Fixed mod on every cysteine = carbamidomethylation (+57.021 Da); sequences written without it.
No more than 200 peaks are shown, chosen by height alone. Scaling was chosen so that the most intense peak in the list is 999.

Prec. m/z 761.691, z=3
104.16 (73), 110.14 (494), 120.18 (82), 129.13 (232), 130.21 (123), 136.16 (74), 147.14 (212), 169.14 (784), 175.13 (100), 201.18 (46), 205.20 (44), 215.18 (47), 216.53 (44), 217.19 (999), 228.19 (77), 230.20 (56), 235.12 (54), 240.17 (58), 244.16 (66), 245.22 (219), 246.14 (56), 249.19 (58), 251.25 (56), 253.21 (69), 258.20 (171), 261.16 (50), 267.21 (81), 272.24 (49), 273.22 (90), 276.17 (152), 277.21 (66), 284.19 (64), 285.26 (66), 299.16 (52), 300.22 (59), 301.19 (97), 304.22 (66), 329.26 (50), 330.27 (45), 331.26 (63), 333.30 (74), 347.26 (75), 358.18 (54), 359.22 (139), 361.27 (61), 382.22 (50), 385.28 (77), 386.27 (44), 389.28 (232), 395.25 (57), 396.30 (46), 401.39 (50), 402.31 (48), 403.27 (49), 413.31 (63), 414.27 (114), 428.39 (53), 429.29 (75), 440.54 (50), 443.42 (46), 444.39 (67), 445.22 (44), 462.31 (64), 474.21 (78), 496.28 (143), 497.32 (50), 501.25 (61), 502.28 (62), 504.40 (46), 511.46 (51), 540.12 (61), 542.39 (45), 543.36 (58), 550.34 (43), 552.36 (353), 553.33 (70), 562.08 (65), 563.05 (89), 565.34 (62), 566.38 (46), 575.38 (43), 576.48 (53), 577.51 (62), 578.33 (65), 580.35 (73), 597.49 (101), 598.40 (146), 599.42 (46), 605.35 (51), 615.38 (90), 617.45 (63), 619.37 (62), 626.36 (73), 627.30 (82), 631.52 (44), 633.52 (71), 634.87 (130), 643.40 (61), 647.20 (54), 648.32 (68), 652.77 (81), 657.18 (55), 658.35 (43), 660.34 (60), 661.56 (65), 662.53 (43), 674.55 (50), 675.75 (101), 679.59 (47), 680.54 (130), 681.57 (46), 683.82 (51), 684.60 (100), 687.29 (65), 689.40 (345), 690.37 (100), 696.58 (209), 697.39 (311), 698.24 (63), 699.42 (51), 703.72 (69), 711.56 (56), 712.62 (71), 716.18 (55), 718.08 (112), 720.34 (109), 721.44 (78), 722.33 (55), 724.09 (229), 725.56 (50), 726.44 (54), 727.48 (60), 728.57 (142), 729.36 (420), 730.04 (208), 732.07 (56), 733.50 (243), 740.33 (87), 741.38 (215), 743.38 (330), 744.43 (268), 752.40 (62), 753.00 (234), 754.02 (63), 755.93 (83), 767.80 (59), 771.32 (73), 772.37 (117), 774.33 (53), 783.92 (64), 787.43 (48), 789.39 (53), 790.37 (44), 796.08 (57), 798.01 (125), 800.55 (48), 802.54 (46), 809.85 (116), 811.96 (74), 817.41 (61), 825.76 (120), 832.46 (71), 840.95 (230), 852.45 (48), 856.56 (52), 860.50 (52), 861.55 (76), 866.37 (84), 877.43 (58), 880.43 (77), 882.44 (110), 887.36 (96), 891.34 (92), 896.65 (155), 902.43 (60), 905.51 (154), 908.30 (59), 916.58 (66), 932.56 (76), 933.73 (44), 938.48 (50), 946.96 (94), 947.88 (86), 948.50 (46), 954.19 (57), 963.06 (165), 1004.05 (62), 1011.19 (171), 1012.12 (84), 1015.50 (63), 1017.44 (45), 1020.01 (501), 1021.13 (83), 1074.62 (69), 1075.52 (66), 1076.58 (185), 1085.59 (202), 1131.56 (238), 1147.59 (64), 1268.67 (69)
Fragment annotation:
147.14	y1
276.17	y2
389.28	y3
552.36	y4
689.40	y5
802.54	y6
916.58	y7
1074.62	y9
1131.56	y10
1268.67	y11
634.87	y11^2+
772.37	y13^2+
840.95	y14^2+
905.51	y15^2+
963.06	y16^2+
1020.01	y17^2+
1085.59	y18^2+
245.22	b2
359.22	b3
474.21	b4
740.33	b6
887.36	b7
1015.50	b8
684.60	b12^2+
741.38	b13^2+
798.01	b14^2+
866.37	b15^2+
129.13	y1-18
258.20	y2-18
896.65	y15-18^2+
1011.19	y17-18^2+
217.19	a2
331.26	a3
755.93	precursor-18^3+
104.16	immonium M
110.14	immonium H
120.18	immonium F
136.16	immonium Y
553.33	y4 M+1
690.37	y5 M+1
Match: IMNDEHFQHGGTNIHYLEK (confidence 0.99)
Chemical formula: C100H147N29O31S | Calculated mass: 2282.0539 Da | Intensity explained: 35%

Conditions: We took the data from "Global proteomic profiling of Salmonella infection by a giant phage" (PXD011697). The sample comes from Salmonella phage SPN3US. Conditions of this sample: material: cells; medium: M9CA medium with glucose. The proteins were cleaved with trypsin. The peptides were measured on Orbitrap Fusion Lumos. Fragment tolerance: 0.5 m/z.